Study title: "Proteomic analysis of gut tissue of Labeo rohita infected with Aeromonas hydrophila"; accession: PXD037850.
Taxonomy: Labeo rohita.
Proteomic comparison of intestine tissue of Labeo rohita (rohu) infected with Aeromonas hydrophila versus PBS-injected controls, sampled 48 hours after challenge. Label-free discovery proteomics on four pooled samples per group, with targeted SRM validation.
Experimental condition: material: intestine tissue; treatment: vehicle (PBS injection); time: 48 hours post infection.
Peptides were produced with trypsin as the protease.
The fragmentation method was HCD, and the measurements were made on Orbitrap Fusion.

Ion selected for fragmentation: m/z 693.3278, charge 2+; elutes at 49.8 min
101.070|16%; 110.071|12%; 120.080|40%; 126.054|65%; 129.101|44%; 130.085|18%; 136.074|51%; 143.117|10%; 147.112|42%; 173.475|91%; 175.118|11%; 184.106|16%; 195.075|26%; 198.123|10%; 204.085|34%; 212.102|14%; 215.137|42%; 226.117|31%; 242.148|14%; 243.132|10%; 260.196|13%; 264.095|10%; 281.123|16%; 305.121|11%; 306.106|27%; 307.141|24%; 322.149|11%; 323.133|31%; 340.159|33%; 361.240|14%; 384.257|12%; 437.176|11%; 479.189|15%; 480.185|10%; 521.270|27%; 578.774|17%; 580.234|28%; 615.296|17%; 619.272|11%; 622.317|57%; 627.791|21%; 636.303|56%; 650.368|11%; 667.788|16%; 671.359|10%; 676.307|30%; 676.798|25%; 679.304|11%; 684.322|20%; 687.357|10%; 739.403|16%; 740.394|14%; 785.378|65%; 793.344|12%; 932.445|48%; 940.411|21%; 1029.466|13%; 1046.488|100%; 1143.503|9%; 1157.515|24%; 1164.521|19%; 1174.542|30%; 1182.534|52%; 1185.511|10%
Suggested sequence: NPQNFYTC(+57.02)TLK
ID confidence: firm
PTMs: carbamidomethylation on C8 | Molecular formula: C61H92N16O19S | Theoretical neutral mass: 1384.6445 Da | Share of listed intensity explained: 58% | Neutral mass: 1384.641 Da
Interpreted peaks:
147.11,y1 +K
260.20,y2 +L
361.24,y3 +T
521.27,y4 +C(+57.02)
622.32,y5 +T
785.38,y6 +Y
932.45,y7 +F
1046.49,y8 +N
1174.54,y9 +Q
636.30,y10 2+ +P
212.10,b2 +NP
340.16,b3 +Q
129.10,y1-H2O
130.09,y1-NH3
1029.47,y8-NH3
1157.52,y9-NH3
578.77,y9-H2O 2+
627.79,y10-NH3 2+
195.08,b2-NH3
322.15,b3-H2O
323.13,b3-NH3
437.18,b4-NH3
184.11,a2
684.32,precursor-H2O 2+
198.12,internal-PQ-CO
215.14,internal-TL
226.12,internal-PQ
101.07,imm(Q)
120.08,imm(F)
136.07,imm(Y)